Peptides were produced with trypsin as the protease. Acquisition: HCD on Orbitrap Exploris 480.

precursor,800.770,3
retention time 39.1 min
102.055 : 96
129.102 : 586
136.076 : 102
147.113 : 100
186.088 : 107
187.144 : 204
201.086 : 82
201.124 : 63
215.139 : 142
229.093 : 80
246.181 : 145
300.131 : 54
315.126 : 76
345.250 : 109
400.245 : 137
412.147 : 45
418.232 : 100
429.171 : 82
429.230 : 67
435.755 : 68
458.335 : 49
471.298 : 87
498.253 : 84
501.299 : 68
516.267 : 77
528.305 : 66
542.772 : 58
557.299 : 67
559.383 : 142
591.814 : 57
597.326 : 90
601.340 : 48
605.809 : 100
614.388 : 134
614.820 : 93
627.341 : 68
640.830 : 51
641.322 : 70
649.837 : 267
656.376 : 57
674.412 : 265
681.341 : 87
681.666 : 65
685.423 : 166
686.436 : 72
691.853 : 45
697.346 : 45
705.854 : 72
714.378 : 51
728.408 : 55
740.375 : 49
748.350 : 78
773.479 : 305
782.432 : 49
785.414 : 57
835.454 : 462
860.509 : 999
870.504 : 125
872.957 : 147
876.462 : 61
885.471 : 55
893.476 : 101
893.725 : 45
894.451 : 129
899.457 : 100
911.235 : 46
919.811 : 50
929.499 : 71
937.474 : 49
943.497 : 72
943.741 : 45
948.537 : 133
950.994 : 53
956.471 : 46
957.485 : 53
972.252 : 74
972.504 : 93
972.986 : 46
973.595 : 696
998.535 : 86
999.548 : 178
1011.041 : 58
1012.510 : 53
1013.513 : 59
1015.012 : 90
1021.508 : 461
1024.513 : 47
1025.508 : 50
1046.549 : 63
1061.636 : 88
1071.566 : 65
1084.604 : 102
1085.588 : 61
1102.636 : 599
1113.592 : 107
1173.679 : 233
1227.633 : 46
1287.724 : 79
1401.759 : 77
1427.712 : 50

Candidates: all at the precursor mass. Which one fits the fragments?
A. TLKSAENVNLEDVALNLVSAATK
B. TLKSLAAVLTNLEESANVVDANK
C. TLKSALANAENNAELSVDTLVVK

Answer C: TLKSALANAENNAELSVDTLVVK. Tally of matched b and y ions: 5 for A, 5 for B and 25 for C.

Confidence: 99%
Assigned peaks:
147.113	y1 +K
246.181	y2 +V
345.250	y3 +V
458.335	y4 +L
559.383	y5 +T
674.412	y6 +D
773.479	y7 +V
860.509	y8 +S
973.595	y9 +L
1102.636	y10 +E
1173.679	y11 +A
1287.724	y12 +N
1401.759	y13 +N
215.139	b2 +TL
501.299	b5 +KSA
614.388	b6 +L
685.423	b7 +A
870.504	b9 +NA
435.755	b9++
999.548	b10 +E
1113.592	b11 +N
557.299	b11++
1227.633	b12 +N
649.837	b13++ +A
1427.712	b14 +E
129.102	y1-H2O
605.809	b12-NH3++
640.830	b13-H2O++
641.322	b13-NH3++
705.854	b14-NH3++
187.144	a2
186.088	int(AN)
201.086	int(AE)
201.124	int(LS)
229.093	int(NN)
300.131	int(NNA)
429.171	int(NAEN)
102.055	immonium E